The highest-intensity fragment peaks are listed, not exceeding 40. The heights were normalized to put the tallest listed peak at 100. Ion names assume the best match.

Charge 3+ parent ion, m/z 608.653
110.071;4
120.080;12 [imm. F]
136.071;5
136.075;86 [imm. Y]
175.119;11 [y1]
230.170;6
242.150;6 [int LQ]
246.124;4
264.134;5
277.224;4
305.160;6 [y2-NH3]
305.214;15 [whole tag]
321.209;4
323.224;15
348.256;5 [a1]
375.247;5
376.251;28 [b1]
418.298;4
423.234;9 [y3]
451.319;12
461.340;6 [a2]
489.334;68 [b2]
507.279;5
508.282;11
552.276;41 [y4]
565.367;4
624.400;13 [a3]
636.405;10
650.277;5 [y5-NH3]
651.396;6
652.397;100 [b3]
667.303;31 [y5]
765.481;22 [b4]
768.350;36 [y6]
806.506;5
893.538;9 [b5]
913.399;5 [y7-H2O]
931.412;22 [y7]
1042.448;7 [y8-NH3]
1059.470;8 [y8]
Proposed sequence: [+304.2071]-ALYLQYTDETFR
Conf.: 0.99
Alternative assignments: none in contention
Molecular formula: C78[13C]7H127N17[15N]2O25; Theoretical neutral mass: 1822.9426 Da; Bond coverage: 10 of 11; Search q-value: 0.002; From protein: Ceruloplasmin (CP, P00450); Protein's organism: Homo sapiens; Neutral mass: 1822.937 Da

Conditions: Sample from Homo sapiens. The sample was digested using trypsin. Measured on Orbitrap Exploris 480 (HCD).